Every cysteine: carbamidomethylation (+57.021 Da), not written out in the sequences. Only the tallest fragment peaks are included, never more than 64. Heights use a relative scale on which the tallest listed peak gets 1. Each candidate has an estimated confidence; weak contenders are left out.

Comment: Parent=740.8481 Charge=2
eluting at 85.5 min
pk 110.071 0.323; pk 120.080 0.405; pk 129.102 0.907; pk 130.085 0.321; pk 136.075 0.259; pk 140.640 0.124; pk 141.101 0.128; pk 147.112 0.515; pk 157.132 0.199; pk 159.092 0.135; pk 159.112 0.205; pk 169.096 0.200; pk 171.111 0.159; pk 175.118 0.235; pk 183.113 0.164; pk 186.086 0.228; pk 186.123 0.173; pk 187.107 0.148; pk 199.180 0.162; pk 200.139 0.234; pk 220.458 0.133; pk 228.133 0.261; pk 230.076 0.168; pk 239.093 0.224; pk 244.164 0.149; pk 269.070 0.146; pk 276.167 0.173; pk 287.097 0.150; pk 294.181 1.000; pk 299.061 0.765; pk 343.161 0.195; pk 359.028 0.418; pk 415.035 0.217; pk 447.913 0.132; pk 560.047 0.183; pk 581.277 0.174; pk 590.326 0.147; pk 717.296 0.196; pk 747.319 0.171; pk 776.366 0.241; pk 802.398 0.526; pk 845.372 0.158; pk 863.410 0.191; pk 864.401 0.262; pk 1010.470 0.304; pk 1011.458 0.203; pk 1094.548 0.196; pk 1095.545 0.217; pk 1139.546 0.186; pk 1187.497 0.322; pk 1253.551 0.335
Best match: INDGAFSHVMDFK, probability 99%
Precursor error: -0.0 ppm | Cleavages seen: 7 of 12 | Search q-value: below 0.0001 | From protein: Ribonuclease 3 (rnc, A0ABM5LW77) | Neutral mass: 1479.682 Da | Order not shown by the fragments: I1-N2, G4-A5, H8-D11
Fragment assignments:
- imm. H, 110.071
- imm. F, 120.080
- y1-18, 129.102
- y1-17, 130.085
- y1, 147.112
- a2, 200.139
- b2, 228.133
- y2-18, 276.167
- internal NDG, 287.097
- y2, 294.181
- b3, 343.161
- y6, 776.366
- y7, 863.410
- y8, 1010.470
- b11, 1187.497
- y11, 1253.551

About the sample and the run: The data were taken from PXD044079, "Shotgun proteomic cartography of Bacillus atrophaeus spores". The sample is from Bacillus atrophaeus ATCC 9372. Spore proteins briefly migrated on SDS-PAGE, excised as a single band, trypsin digested, and analysed by LC-MS/MS on a Q Exactive HF. Conditions of this sample: strain: ATCC 9372; material: spores; extract: SDS-PAGE single band, trypsin digest. Digestion: trypsin. The peptides were measured on Q Exactive HF.